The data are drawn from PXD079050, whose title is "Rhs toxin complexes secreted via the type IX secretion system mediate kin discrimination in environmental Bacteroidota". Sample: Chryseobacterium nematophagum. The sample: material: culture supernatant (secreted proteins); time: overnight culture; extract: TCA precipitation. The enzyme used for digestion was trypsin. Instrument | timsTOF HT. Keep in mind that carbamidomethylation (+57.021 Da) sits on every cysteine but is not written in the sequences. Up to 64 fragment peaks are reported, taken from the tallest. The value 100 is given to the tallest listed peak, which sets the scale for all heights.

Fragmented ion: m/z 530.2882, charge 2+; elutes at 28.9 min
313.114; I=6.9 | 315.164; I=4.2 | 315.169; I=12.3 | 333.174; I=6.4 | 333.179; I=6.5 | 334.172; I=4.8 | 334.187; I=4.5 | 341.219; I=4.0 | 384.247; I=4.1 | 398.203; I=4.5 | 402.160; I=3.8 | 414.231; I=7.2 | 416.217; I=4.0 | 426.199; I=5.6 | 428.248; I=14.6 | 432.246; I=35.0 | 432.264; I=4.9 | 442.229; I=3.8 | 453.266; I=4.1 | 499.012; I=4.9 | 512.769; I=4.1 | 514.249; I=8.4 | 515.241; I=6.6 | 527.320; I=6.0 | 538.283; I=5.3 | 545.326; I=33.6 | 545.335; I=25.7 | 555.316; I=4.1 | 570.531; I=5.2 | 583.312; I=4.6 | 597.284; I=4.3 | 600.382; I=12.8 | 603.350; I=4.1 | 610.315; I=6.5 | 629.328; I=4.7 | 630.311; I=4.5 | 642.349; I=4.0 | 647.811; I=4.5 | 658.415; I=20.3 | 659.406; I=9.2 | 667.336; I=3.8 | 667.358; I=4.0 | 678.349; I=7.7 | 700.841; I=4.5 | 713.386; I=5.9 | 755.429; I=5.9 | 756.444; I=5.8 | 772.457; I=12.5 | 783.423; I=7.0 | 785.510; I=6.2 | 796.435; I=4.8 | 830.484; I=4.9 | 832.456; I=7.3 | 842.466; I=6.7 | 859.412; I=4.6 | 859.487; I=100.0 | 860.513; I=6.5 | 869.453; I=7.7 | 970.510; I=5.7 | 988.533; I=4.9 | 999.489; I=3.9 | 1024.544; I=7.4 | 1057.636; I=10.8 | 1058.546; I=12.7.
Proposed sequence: AESNLLVDAK - 99%
Mods: none | Chemical formula: C45H78N12O17 | Backbone bonds with an ion: 7 of 9 | Observed mass: 1058.562 Da
What each peak is: y3-H2O (315.164); int(SNL) (315.169); y3 (333.179); int(NLL) (341.219); b4 (402.160); y4-H2O (414.231); int(SNLL) (428.248); y4 (432.246); b5 (515.241); y5-H2O (527.320); y5 (545.326); b6-H2O (610.315); y6 (658.415); y7-NH3 (755.429); y7 (772.457); y8-NH3 (842.466); y8 (859.487); y9-H2O (970.510); y9 (988.533)